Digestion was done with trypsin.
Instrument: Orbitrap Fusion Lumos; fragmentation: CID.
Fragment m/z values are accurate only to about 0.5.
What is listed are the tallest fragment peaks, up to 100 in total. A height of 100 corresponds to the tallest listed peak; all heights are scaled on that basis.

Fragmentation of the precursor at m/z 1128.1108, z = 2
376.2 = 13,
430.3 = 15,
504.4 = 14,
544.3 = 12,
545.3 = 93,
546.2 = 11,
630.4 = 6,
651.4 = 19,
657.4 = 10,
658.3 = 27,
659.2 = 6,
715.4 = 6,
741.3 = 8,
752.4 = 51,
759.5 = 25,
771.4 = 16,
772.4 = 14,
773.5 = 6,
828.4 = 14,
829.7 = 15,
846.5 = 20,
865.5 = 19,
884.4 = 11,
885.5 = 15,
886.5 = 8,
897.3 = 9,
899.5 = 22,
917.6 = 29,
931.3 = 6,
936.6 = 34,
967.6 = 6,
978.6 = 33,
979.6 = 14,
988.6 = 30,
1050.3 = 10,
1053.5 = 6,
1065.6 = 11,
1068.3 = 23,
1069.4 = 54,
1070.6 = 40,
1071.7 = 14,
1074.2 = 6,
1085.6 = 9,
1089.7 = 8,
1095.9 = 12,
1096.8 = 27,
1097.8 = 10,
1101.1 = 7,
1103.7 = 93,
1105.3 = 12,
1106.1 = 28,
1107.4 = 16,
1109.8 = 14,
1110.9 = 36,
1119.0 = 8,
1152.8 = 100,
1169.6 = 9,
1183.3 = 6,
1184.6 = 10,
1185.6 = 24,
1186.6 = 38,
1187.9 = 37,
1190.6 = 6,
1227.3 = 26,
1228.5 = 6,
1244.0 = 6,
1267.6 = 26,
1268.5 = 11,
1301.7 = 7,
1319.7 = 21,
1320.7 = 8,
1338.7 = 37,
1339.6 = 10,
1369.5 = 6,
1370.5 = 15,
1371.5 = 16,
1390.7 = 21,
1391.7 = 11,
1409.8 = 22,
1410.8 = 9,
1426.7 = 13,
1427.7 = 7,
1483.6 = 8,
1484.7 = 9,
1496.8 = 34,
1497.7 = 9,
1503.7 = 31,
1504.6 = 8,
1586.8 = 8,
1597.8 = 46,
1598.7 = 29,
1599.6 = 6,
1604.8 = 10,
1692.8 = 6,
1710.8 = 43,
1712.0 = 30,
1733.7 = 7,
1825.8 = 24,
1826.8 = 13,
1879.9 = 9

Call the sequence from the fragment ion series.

A neutral mass of 2254.207 Da follows from the precursor at m/z 1128.1108 with charge 2+.

y series, read from the C-terminus, starting from water plus a proton (19.018):
y1 376.2: +357.2 = K(+229.16)
y2 504.4: +128.2 = Q
y3 651.4: +147.0 = F
y4 752.4: +101.0 = T
y5 865.5: +113.1 = L/I
y6 936.6: +71.1 = A
y7 1065.6: +129.0 = E
y8 1152.8: +87.2 = S
y9 1267.6: +114.8 = D
y10 1338.7: +71.1 = A
y11 1409.8: +71.1 = A
y12 1496.8: +87.0 = S
y13 1597.8: +101.0 = T
y14 1710.8: +113.0 = L/I
y15 1825.8: +115.0 = D
The whole peptide (MH+) lies 429.4 above the last y ion, matching a gap that could be A + E, or L/I + S, or T + V, after taking off the terminal +229.16

Take a proton (1.007) as the start and read the b series from the N-terminus:
b2 430.3: +429.3 = a gap that could be A + E, or L/I + S, or T + V, after taking off the terminal +229.16
b3 545.3: +115.0 = D
b4 658.3: +113.0 = L/I
b5 759.5: +101.2 = T
b6 846.5: +87.0 = S
b7 917.6: +71.1 = A
b8 988.6: +71.0 = A
b9 1103.7: +115.1 = D
b10 1190.6: +86.9 = S
b11 1319.7: +129.1 = E
b12 1390.7: +71.0 = A
b13 1503.7: +113.0 = L/I
b14 1604.8: +101.1 = T
b16 1879.9: +275.1 = a gap that could be C(+57.02) + D, or F + Q, or M(+15.99) + Q
Last b ion to MH+ minus water: 357.3 = K(+229.16)

So far the sequence reads [gap 429.3]DLTSAADSEALTFQK(tmt), with masses in place of the unread parts. Leu and Ile weigh the same, so both are written L.

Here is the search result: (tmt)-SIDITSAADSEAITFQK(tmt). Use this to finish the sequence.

The gap of 429.3 is (tmt)-SI, calculated 429.279.
Calculated mass 2254.210 Da; observed 2254.207 Da.

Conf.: high
Labelled peaks:
* 376.2 = y1
* 430.3 = b2
* 504.4 = y2
* 545.3 = b3
* 546.2 = b3 M+1
* 630.4 = a4
* 651.4 = y3
* 658.3 = b4
* 659.2 = b4 M+1
* 741.3 = b5-H2O
* 752.4 = y4
* 759.5 = b5
* 828.4 = b6-H2O
* 846.5 = b6
* 865.5 = y5
* 899.5 = b7-H2O
* 917.6 = b7
* 936.6 = y6
* 988.6 = b8
* 1065.6 = y7
* 1085.6 = b9-H2O
* 1103.7 = b9
* 1119.0 = p-H2O(2+)
* 1152.8 = y8
* 1190.6 = b10
* 1267.6 = y9
* 1268.5 = y9 M+1
* 1301.7 = b11-H2O
* 1319.7 = b11
* 1338.7 = y10
* 1339.6 = y10 M+1
* 1390.7 = b12
* 1409.8 = y11
* 1410.8 = y11 M+1
* 1496.8 = y12
* 1497.7 = y12 M+1
* 1503.7 = b13
* 1504.6 = b13 M+1
* 1586.8 = b14-H2O
* 1597.8 = y13
* 1598.7 = y13 M+1
* 1604.8 = b14
* 1692.8 = y14-H2O
* 1710.8 = y14
* 1712.0 = y14 M+1
* 1733.7 = b15-H2O
* 1825.8 = y15
* 1826.8 = y15 M+1
* 1879.9 = b16